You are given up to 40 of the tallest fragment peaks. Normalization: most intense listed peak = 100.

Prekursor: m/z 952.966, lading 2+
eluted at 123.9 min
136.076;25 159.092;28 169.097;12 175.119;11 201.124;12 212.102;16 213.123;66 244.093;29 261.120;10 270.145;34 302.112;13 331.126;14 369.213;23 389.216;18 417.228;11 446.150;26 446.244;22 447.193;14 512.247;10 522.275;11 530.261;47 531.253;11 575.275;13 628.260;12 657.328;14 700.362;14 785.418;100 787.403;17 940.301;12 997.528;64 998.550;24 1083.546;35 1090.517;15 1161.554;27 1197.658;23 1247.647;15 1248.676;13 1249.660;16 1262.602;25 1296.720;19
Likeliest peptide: DQSDYVSIPIEGPYKPP
ID confidence: 0.99
Could also be: none
Mods: none | Chemical formula: C87H129N19O29 | Matched intensity: 34% | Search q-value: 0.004 | Precursor neutral mass: 1903.917 Da
Marked peaks: 213.123 y2 | 997.528 y9 | 244.093 b2 | 446.150 b4 | 136.076 Imm-Y | 1197.658 y11 | 1296.720 y12 | 389.216 PYK internal | 787.403 y7 | 657.328 PIEGPY internal | 331.126 b3

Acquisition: The biological material was derived from Arabidopsis thaliana. Experimental condition: material: seedlings; time: 8 days growth, 6 h biotin labelling; medium: liquid medium; extract: streptavidin-purified biotinylated proteins, on-bead trypsin digest. Proteins were digested with trypsin. What were the spectra measured on? Q Exactive Plus.